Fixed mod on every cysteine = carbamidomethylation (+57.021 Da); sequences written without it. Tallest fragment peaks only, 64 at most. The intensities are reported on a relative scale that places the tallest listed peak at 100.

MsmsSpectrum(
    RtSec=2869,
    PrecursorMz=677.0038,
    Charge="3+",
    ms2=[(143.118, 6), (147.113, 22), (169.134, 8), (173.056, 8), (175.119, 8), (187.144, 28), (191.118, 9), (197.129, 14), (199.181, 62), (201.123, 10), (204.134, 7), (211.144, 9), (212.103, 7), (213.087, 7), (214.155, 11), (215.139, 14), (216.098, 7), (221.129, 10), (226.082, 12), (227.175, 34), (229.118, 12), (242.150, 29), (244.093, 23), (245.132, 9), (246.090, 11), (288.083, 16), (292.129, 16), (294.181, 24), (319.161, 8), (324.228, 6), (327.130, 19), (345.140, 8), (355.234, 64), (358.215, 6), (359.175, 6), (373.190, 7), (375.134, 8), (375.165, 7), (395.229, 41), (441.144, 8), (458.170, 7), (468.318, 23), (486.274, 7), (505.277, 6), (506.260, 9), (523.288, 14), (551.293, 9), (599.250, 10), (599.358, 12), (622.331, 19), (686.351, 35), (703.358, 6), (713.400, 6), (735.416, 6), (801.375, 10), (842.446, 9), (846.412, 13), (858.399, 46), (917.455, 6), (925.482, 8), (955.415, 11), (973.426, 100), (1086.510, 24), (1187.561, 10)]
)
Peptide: LLQLMNETIDGDYQTFK [0.99]
Formula: C90H141N21O30S; Calculated mass: 2027.9874 Da; Bonds covered: 15 of 16; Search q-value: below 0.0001; From protein: Pyruvate dehydrogenase E1 component (aceE, B6ELF6); Location: 309-325; Taxon: Aliivibrio salmonicida; Precursor neutral mass: 2027.990 Da; Order not shown by the fragments: none
Labelled peaks: y1 147.113, internal-DG 173.056, internal-TI-CO 187.144, internal-TI-H2O 197.129, a2 199.181, internal-ID-CO 201.123, internal-LQ-CO 214.155, internal-TI 215.139, internal-NE-CO 216.098, internal-NE-H2O 226.082, b2 227.175, internal-ID 229.118, internal-LQ 242.150, internal-NE 244.093, internal-LM 245.132, internal-MN 246.090, internal-DGD 288.083, internal-YQ 292.129, y2 294.181, internal-NET-H2O 327.130, internal-NET 345.140, b3 355.234, internal-LMN 359.175, internal-QLM 373.190, internal-MNE 375.134, y3 395.229, b4 468.318, internal-LQLM 486.274, y4-H2O 505.277, y4-NH3 506.260, y4 523.288, b5 599.358, y5 686.351, b6 713.400, y6 801.375, b7 842.446, y7 858.399, b8-H2O 925.482, y8-H2O 955.415, y8 973.426, y9 1086.510, y10 1187.561

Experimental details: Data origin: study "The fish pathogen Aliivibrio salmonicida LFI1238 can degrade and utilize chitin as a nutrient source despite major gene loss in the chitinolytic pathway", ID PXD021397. The sample originates from Aliivibrio salmonicida LFI1238. Experimental condition: strain: LFI1238; medium: minimal medium with 1% beta-chitin as sole carbon source; time: mid-exponential phase. Cleavage enzyme: trypsin. Instrument and fragmentation method: Q Exactive, HCD.